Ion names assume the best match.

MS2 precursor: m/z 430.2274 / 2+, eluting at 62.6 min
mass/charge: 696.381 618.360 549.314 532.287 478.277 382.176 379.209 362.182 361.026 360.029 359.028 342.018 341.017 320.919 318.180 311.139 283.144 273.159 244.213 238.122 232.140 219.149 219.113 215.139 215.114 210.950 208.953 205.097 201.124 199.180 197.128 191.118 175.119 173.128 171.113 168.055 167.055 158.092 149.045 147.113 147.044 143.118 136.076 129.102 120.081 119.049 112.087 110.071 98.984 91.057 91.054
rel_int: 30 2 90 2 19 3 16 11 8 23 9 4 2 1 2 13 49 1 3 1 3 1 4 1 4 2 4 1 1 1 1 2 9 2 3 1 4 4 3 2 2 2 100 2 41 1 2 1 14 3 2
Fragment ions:
mz,ion
112.087,imm R-NH3
120.081,imm F
136.076,imm Y
143.118,int(AV-CO)
158.092,y1-NH3
171.113,int(AV)
175.119,y1
191.118,int(FA-CO)
205.097,int(FG)
215.114,y2-NH3
219.113,int(FA)
232.140,y2
283.144,a2
311.139,b2
318.180,int(FAV)
362.182,y3-NH3
379.209,y3
382.176,b3
478.277,y4
532.287,y5-NH3
549.314,y5
696.381,y6
Peptide matches:
1) YFAVFGR [99%]
Modifications: none
Theoretical neutral mass: 858.4388 Da
Precursor error: +1.7 ppm
Intensity explained: 80%
Bond coverage: 6 of 6
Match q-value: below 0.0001

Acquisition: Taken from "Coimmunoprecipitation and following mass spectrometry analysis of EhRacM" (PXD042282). Taxon: Entamoeba histolytica HM-1:IMSS. The sample: strain: HM-1:IMSS; material: trophozoites; genotype: HA-EhRacM overexpression; treatment: DSP crosslinking; medium: BIS medium; extract: anti-HA co-immunoprecipitation eluate. The digest was prepared with trypsin. The data come from Orbitrap Fusion Lumos.